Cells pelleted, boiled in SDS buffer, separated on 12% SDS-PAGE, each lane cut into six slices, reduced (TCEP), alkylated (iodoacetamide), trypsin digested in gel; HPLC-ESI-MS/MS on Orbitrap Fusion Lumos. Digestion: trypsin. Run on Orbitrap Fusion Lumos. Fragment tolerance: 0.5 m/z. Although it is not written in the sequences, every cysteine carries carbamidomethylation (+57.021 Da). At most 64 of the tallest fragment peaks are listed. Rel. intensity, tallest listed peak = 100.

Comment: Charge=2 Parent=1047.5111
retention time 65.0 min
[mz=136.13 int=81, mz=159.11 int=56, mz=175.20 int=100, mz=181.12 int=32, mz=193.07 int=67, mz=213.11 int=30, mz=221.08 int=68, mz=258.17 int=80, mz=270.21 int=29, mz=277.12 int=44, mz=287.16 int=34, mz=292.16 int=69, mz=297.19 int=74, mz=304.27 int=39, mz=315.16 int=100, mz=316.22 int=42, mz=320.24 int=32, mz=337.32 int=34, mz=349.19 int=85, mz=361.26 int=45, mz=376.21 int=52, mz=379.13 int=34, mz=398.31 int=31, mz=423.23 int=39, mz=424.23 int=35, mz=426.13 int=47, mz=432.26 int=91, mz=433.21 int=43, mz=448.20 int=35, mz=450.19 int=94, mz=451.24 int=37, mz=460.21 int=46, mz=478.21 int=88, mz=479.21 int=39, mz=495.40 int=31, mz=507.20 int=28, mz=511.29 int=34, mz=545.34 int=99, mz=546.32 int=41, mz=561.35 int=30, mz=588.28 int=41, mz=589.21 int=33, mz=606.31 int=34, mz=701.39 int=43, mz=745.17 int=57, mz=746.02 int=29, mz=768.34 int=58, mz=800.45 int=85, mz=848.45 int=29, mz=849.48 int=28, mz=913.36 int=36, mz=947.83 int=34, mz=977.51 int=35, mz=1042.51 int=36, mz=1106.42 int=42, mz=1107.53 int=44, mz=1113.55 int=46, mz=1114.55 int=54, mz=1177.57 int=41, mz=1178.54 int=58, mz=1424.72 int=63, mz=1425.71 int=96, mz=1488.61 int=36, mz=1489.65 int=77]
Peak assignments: 175.20 y1, 304.27 y2, 432.26 y3, 545.34 y4, 701.39 y6, 848.45 y7, 977.51 y8, 1106.42 y9, 1177.57 y10, 745.17 y13++, 159.11 b2, 258.17 b3, 315.16 b4, 478.21 b5, 606.31 b6, 297.19 b4-H2O, 460.21 b5-H2O, 588.28 b6-H2O, 136.13 imm(Y), 546.32 y4 13C
Best hit: SAVGYQPTLAEEM(ox)GVLQER [firm]
Modified residues: oxidation on M13; Calculated monoisotopic mass: 2093.0099 Da; Measured neutral mass: 2093.008 Da